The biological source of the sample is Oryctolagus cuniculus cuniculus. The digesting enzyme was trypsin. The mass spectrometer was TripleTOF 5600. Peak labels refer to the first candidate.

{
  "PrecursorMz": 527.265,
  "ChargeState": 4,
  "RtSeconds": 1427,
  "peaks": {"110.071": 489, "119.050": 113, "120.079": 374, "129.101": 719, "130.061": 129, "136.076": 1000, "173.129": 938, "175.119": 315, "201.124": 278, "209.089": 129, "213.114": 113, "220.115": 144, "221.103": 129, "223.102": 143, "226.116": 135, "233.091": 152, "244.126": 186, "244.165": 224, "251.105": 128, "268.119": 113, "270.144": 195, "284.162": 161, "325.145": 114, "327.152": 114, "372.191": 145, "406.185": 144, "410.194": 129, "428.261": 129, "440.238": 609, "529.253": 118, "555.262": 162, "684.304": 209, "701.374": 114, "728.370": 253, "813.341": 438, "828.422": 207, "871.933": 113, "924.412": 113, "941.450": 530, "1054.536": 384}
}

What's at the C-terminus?
Arginine, i.e. R.

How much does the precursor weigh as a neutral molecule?
2105.031 Da; that is (m/z − 1.00728) times 4.

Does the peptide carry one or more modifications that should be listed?
No, none to report.

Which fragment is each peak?
175.12 -> y1 +R | 440.24 -> y3 +QH | 555.26 -> y4 +D | 684.30 -> y5 +E | 813.34 -> y6 +E | 941.45 -> y7 +K | 1054.54 -> y8 +L | 728.37 -> y12²⁺ | 828.42 -> y14²⁺ +SI | 871.93 -> y15²⁺ +S | 201.12 -> b2 +SI | 924.41 -> y7-NH3 | 173.13 -> a2 | 110.07 -> imm. H | 136.08 -> imm. Y

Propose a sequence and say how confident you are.
1. SIYSSIASDKLKEEDQHR 0.99

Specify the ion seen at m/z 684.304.
The identity of the m/z 684.304 peak is y5: the last 5 residues (EDQHR), charge 1+.